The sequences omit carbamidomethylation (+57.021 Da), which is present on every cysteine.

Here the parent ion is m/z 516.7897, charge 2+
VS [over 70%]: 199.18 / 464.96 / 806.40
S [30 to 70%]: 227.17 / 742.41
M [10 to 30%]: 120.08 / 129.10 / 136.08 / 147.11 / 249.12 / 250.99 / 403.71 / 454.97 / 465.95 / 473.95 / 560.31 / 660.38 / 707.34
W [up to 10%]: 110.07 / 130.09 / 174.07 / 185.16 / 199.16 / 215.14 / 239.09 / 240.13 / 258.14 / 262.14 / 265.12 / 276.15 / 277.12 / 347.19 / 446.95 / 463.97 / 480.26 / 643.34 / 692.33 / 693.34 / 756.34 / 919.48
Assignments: 147.11 is y1, 276.15 is y2, 347.19 is y3, 560.31 is y5, 707.34 is y6, 806.40 is y7, 403.71 is y7^2, 919.48 is y8, 227.17 is b2, 129.10 is y1-18, 130.09 is y1-17, 258.14 is y2-18, 643.34 is y6-64, 742.41 is y7-64, 199.18 is a2
Ranked matches:
1) LIVM[Oxidation]NVAEK	firm
Elemental formula: C45H81N11O14S; Mass error: -3.6 ppm; Intensity explained: 57%; Bond coverage: 7 of 8

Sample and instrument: Organism(s): Homo sapiens. Digestion enzyme: trypsin. Fragmentation method: HCD.